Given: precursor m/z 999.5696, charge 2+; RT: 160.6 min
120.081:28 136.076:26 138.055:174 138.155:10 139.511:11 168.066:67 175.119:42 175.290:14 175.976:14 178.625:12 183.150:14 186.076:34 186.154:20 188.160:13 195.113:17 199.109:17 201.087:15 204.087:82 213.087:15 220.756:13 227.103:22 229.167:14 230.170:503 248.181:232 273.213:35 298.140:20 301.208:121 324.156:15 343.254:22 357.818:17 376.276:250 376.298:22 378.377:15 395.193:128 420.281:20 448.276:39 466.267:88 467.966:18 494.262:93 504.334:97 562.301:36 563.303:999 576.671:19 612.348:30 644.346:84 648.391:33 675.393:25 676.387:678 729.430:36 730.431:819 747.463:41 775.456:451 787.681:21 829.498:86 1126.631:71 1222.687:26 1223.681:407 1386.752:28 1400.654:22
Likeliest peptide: [TMT6plex]-AFDLVPPEAVPEQK[TMT6plex] (very strong, 99%)
PTMs: a TMT 6/10/11-plex tag on the N-terminus and a TMT 6/10/11-plex tag on K14
Precursor mass error: +0.4 ppm
Explained intensity: 80%
Source protein: Phosphopentomutase (PGM2, Q96G03)
Labelled peaks: {"y(1)+": 376.28, "y(2)+": 504.33, "y(4)+": 730.43, "y(5)+": 829.50, "y(8)+": 1126.63, "y(9)+": 1223.68, "y(9)++": 612.35, "b(1)+": 301.21, "b(2)+": 448.28, "b(3)+": 563.30, "b(4)+": 676.39, "b(5)+": 775.46, "a(1)+": 273.21, "a(2)+": 420.28, "a(4)+": 648.39, "a(5)+": 747.46, "PP internal": 195.11, "PE-CO internal": 199.11, "EA internal": 201.09, "PE internal": 227.10, "PEA internal": 298.14, "PPE internal": 324.16, "PPEA internal": 395.19, "PPEAV internal": 494.26, "imm F": 120.08, "whole tag": 230.17}

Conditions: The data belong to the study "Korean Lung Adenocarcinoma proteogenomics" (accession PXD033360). The sample material stems from Homo sapiens. Sample details: material: lung tissue; clinical group: never-smoker lung adenocarcinoma without EGFR or ALK alteration; extract: tryptic peptides, high-pH reversed-phase fraction, global proteome; fraction: 15. Protein cleavage by trypsin. The spectra come from Q Exactive, and fragmentation was by HCD.